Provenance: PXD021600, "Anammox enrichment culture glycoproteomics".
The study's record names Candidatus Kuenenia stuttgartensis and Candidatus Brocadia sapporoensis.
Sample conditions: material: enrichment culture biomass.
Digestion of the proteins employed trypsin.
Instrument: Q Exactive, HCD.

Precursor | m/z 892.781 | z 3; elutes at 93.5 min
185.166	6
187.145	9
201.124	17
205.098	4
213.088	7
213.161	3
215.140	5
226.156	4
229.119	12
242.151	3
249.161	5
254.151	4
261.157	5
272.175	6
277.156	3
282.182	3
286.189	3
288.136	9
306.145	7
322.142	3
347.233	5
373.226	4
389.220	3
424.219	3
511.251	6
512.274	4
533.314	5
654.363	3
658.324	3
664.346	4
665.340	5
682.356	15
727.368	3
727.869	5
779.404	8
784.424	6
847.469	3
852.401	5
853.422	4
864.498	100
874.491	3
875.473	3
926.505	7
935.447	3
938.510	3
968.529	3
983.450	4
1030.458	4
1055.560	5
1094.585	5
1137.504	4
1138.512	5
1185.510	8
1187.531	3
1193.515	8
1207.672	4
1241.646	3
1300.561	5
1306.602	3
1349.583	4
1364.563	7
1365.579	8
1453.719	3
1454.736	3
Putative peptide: AGILKQEDAPAIYIYDQEFSYGGK, probability 90%
PTMs: none; Calculated mass: 2675.3119 Da; Matched intensity: 13%; Backbone bonds with an ion: 12 of 23; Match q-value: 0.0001; Measured neutral mass: 2675.321 Da; Order not shown by the fragments: A1-I3, L4-A9, D16-E18, G22-K24
Annotated peaks:
185.166	6 [unknown]
187.145	9 [unknown]
201.124	17 [unknown]
205.098	4 [unknown]
213.088	7 [unknown]
213.161	3 [unknown]
215.140	5 [unknown]
226.156	4 [unknown]
229.119	12 [unknown]
242.151	3 [b3]
249.161	5 [unknown]
254.151	4 [unknown]
261.157	5 [y3]
272.175	6 [unknown]
277.156	3 [unknown]
282.182	3 [unknown]
286.189	3 [unknown]
288.136	9 [unknown]
306.145	7 [unknown]
322.142	3 [unknown]
347.233	5 [unknown]
373.226	4 [unknown]
389.220	3 [unknown]
424.219	3 [y4]
511.251	6 [y5]
512.274	4 [b10²⁺]
533.314	5 [unknown]
654.363	3 [unknown]
658.324	3 [y6]
664.346	4 [unknown]
665.340	5 [unknown]
682.356	15 [unknown]
727.368	3 [unknown]
727.869	5 [unknown]
779.404	8 [unknown]
784.424	6 [unknown]
847.469	3 [unknown]
852.401	5 [unknown]
853.422	4 [unknown]
864.498	100 [unknown]
874.491	3 [unknown]
875.473	3 [unknown]
926.505	7 [b9]
935.447	3 [unknown]
938.510	3 [unknown]
968.529	3 [unknown]
983.450	4 [unknown]
1030.458	4 [y9]
1055.560	5 [unknown]
1094.585	5 [b11]
1137.504	4 [unknown]
1138.512	5 [unknown]
1185.510	8 [unknown]
1187.531	3 [unknown]
1193.515	8 [y10]
1207.672	4 [b12]
1241.646	3 [unknown]
1300.561	5 [unknown]
1306.602	3 [y11]
1349.583	4 [unknown]
1364.563	7 [unknown]
1365.579	8 [unknown]
1453.719	3 [unknown]
1454.736	3 [unknown]